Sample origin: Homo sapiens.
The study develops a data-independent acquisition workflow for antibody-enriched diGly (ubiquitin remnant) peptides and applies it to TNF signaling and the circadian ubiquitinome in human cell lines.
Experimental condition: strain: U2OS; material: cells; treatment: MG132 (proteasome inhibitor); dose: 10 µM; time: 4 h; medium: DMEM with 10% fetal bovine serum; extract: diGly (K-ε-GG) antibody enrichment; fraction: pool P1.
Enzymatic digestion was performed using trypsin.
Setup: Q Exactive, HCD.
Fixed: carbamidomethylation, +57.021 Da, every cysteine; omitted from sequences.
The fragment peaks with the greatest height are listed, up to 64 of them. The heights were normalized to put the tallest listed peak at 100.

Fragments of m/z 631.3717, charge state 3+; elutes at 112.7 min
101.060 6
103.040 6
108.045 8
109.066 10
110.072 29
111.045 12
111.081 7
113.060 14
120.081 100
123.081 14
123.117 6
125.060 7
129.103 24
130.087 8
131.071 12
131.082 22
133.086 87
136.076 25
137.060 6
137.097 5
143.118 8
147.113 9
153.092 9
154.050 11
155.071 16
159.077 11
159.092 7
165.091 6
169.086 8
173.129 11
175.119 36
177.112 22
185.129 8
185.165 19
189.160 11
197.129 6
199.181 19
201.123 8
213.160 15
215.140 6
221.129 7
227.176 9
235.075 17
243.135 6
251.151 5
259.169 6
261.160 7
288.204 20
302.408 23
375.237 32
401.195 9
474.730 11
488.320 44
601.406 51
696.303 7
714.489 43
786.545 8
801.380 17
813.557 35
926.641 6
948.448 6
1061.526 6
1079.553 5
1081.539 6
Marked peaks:
175.119	y(1)
288.204	y(2)
375.237	y(3)
488.320	y(4)
601.406	y(5)
714.489	y(6)
813.557	y(7)
926.641	y(8)
235.075	b(2)
1079.553	b(10)
801.380	b(8)-H2O
948.448	b(9)-H2O
173.129	internal-LS-CO
185.129	internal-AL
185.165	internal-LV-CO
197.129	internal-LT-H2O
199.181	internal-IL-CO
201.123	internal-LS
213.160	internal-LV
215.140	internal-LT
227.176	internal-IL
243.135	internal-LE
261.160	internal-FL
120.081	imm. F
Proposed sequence: SM(+15.99)LEGALTFLVILLSLR (near certain, 99%)
Modified residues: oxidation on M2
Formula: C87H150N20O24S
Calculated mass: 1891.0853 Da
Precursor error: +4.2 ppm
Explained intensity: 51%
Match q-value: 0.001
Source protein: E3 ubiquitin-protein ligase UBR3 (UBR3, Q6ZT12)
Location: 760-776
Neutral mass: 1891.093 Da
Residues the ladder does not order: S1-M2, L3-F9